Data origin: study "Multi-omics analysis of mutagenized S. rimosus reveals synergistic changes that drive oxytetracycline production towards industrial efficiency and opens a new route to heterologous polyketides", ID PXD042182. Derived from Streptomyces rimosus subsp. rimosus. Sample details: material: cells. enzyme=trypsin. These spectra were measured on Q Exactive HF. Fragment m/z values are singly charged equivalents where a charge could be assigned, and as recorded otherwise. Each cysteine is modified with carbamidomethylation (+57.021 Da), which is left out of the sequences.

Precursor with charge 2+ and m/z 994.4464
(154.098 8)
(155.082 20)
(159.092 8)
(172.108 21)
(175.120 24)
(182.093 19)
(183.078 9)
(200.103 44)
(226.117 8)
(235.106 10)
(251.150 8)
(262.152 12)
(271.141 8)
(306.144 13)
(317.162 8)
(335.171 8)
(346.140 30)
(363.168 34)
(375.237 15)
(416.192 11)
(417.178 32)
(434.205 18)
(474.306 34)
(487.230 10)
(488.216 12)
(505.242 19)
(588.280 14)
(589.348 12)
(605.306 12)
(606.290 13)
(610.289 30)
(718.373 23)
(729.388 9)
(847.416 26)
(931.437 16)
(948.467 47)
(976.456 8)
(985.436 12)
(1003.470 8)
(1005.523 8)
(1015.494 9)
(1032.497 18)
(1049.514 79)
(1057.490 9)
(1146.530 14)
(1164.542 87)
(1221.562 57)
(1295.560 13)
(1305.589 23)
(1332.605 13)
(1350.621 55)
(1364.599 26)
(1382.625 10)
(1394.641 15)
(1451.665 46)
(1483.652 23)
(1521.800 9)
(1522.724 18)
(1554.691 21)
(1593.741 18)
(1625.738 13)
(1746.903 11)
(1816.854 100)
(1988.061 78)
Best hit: QAYAATW(+31.99)DTTEEDVLSR
Confidence: 90%
Molecular formula: C84H126N22O34 | Calculated monoisotopic mass: 1986.8807 Da | Precursor mass error: -1.2 ppm | Bonds covered: 14 of 16 | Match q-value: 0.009 | Observed mass: 1986.878 Da | Order not shown by the fragments: Q1-A2, E12-D13
Annotation: 159.09 [imm W]; 172.11 [a2]; 175.12 [y1]; 182.09 [b2-H2O]; 183.08 [b2-NH3]; 200.10 [b2]; 262.15 [y2]; 306.14 [internal AYA]; 335.17 [a3]; 346.14 [b3-NH3]; 363.17 [b3]; 375.24 [y3]; 416.19 [b4-H2O]; 417.18 [b4-NH3]; 434.21 [b4]; 474.31 [y4]; 487.23 [b5-H2O]; 488.22 [b5-NH3]; 505.24 [b5]; 588.28 [b6-H2O]; 606.29 [b6]; 718.37 [y6]; 847.42 [y7]; 931.44 [y8-NH3]; 948.47 [y8]; 985.44 [parent-H2O^2+]; 1032.50 [y9-NH3]; 1049.51 [y9]; 1146.53 [y10-H2O]; 1164.54 [y10]; 1364.60 [y11-H2O]; 1483.65 [y12]; 1554.69 [y13]; 1625.74 [y14]